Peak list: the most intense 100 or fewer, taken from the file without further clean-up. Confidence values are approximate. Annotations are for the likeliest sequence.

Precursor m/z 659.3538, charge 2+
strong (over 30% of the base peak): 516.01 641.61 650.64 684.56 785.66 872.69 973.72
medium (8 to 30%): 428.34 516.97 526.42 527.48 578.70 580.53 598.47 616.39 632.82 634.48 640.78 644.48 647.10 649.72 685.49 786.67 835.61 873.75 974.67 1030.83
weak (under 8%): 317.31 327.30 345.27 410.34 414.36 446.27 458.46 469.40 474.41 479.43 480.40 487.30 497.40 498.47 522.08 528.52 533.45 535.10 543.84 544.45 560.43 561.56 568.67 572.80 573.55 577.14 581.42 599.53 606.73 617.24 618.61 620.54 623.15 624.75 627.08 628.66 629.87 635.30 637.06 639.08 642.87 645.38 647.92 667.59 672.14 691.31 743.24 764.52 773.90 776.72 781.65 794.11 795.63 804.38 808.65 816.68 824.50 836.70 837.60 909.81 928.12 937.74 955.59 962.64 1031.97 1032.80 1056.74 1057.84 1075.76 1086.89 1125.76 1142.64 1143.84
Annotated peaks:
y4	474.41
y6	684.56
y7	785.66
y8	872.69
y9	973.72
y10	1086.89
b6	533.45
b7	634.48
b11	1030.83
b12	1143.84
y6-NH3	667.59
y11-H2O²⁺	578.70
b5-H2O	428.34
b12-H2O	1125.76
a4	317.31
precursor-H2O²⁺	650.64
b7 13C	635.30
y6 13C	685.49
y7 13C	786.67
y8 13C	873.75
y9 13C	974.67
b11 13C	1031.97
ID: SGSLTSTPLEGLR (firm)
Modified residues: none
Formula: C55H96N16O21
Calculated monoisotopic mass: 1316.6936 Da
Intensity explained: 42%
Observed mass: 1316.693 Da
Cleavage: one end was not made by the enzyme

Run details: The sample was taken from Selaginella moellendorffii. Sample details: run type: fraction series; material: green tissue; extract: native protein extract, size exclusion chromatography; fraction: SEC fraction 30. Protein cleavage by trypsin. Run on Orbitrap Fusion Lumos. Fragments were measured at unit resolution, so match them within 0.5 m/z.